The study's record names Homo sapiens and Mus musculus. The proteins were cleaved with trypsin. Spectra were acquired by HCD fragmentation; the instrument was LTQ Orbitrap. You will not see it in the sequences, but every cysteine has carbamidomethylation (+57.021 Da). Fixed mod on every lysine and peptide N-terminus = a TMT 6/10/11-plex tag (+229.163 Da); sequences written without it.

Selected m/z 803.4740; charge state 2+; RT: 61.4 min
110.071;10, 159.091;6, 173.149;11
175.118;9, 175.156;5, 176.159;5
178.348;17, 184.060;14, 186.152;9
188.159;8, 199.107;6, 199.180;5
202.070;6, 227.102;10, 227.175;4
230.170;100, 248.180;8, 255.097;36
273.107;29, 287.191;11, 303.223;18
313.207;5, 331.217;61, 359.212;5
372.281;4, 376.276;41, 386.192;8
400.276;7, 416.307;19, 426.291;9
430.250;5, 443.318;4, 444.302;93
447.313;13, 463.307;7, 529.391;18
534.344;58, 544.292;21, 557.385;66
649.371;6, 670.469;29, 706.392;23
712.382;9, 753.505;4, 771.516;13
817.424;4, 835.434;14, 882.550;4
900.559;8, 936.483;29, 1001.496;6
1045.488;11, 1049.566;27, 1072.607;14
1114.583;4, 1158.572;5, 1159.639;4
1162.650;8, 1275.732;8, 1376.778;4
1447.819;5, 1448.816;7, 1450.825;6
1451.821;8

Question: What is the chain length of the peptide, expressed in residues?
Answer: 11 residues long.

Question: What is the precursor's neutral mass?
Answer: 1604.933 Da, which is the difference m/z − 1.00728 multiplied by 2.

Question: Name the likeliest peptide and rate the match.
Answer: TLILTEGDSAK (confidence 99%)

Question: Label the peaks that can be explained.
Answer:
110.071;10 n/a, 159.091;6 n/a, 173.149;11 n/a
175.118;9 n/a, 175.156;5 n/a, 176.159;5 n/a
178.348;17 n/a, 184.060;14 n/a, 186.152;9 n/a
188.159;8 n/a, 199.107;6 n/a, 199.180;5 internal-LI-CO
202.070;6 n/a, 227.102;10 n/a, 227.175;4 internal-LI
230.170;100 intact tag, 248.180;8 n/a, 255.097;36 n/a
273.107;29 n/a, 287.191;11 n/a, 303.223;18 a(1)
313.207;5 n/a, 331.217;61 b(1), 359.212;5 n/a
372.281;4 n/a, 376.276;41 y(1), 386.192;8 n/a
400.276;7 n/a, 416.307;19 a(2), 426.291;9 b(2)-H2O
430.250;5 n/a, 443.318;4 n/a, 444.302;93 b(2)
447.313;13 y(2), 463.307;7 n/a, 529.391;18 a(3)
534.344;58 y(3), 544.292;21 n/a, 557.385;66 b(3)
649.371;6 y(4), 670.469;29 b(4), 706.392;23 y(5)
712.382;9 n/a, 753.505;4 b(5)-H2O, 771.516;13 b(5)
817.424;4 y(6)-H2O, 835.434;14 y(6), 882.550;4 b(6)-H2O
900.559;8 b(6), 936.483;29 y(7), 1001.496;6 n/a
1045.488;11 n/a, 1049.566;27 y(8), 1072.607;14 b(8)
1114.583;4 n/a, 1158.572;5 n/a, 1159.639;4 b(9)
1162.650;8 y(9), 1275.732;8 y(10), 1376.778;4 n/a
1447.819;5 n/a, 1448.816;7 n/a, 1450.825;6 n/a
1451.821;8 n/a

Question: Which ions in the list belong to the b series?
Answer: b1, b2, b3, b4, b5, b6, b8 and b9.

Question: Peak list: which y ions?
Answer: y1, y2, y3, y4, y5, y6, y7, y8, y9 and y10.